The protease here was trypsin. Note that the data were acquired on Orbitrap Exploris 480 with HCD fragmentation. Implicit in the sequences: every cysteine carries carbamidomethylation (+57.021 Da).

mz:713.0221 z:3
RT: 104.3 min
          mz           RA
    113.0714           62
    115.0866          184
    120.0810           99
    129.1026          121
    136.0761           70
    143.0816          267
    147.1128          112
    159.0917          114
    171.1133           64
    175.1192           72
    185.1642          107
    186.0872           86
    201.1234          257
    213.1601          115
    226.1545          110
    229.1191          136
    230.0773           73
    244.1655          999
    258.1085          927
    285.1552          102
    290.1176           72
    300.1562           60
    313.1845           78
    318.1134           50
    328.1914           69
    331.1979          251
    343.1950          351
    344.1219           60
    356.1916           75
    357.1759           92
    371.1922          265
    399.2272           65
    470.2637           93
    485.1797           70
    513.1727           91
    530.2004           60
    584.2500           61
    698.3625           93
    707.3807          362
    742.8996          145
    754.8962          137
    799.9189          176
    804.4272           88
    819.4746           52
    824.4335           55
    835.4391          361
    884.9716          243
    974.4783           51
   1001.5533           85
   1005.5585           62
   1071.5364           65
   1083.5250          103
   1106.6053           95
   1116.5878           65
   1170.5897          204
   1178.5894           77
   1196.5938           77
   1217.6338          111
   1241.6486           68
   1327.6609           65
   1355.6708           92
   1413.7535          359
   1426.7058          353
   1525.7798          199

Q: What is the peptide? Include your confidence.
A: GGDNWVLAQLCVDHLQPSK
Confidence: 90%
Other candidates: GGDNWVLAQLCVDHLQSPK (confidence 10%)
Two adjacent residues could be the other way round.

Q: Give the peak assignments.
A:
129.10: y1-H2O
147.11: y1
159.09: immonium W
230.08: b3
313.18: y3-H2O
331.20: y3
344.12: b4
513.17: b5-NH3
530.20: b5
698.36: y12^2
754.90: y13^2
804.43: y14^2
824.43: y7
1083.53: y9
1178.59: y10-H2O
1196.59: y10
Looks chimeric with: AADIVANAPVTDHNFFLVPK [z=3] - b2 143.08, y2 244.17, b3 258.11, b4 371.19, b5 470.26, y8 1001.55, y9 1116.59, y10 1217.63, y12 1413.75